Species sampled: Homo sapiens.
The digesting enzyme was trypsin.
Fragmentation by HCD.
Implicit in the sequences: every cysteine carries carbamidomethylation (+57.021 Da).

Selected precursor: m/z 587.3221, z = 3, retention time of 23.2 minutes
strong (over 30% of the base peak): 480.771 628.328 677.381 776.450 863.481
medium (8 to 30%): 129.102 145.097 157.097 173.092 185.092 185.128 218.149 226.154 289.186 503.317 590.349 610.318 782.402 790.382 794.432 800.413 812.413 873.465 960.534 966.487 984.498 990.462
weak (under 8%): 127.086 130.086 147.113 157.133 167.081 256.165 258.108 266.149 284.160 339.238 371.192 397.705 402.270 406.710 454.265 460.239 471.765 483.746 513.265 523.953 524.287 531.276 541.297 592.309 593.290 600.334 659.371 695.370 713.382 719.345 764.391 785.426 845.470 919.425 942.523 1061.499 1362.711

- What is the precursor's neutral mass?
  The calculation (m/z − 1.00728) × 3 returns 1758.944 Da.

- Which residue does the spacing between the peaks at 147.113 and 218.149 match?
  The gap comes to 71.036. The residue that fits is alanine (A), residue mass 71.037.

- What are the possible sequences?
  ATPKLDSSPSVSSTLAAK
How sure: 0.99
Not ruled out: -

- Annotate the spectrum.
    147.113 y1
  218.149 y2
  289.186 y3
  145.097 y3 2+
  402.270 y4
  503.317 y5
  590.349 y6
  677.381 y7
  776.450 y8
  863.481 y9
  960.534 y10
  480.771 y10 2+
  524.287 y11 2+
  1362.711 y14
  794.432 y16 2+
  173.092 b2
  256.165 b5 2+
  713.382 b7
  800.413 b8
  984.498 b10
  129.102 y1-H2O
  130.086 y1-NH3
  659.371 y7-H2O
  845.470 y9-H2O
  942.523 y10-H2O
  471.765 y10-H2O 2+
  785.426 y16-H2O 2+
  695.370 b7-H2O
  782.402 b8-H2O
  966.487 b10-H2O
  483.746 b10-H2O 2+
  157.097 internal-SP-CO
  157.133 internal-LA-CO
  167.081 internal-SP-H2O
  185.092 internal-SP
  185.128 internal-LA
  226.154 internal-PK
  266.149 internal-PSV-H2O
  284.160 internal-PSV
  339.238 internal-PKL
  371.192 internal-SPSV
  454.265 internal-PKLD
  541.297 internal-PKLDS
  628.328 internal-PKLDSS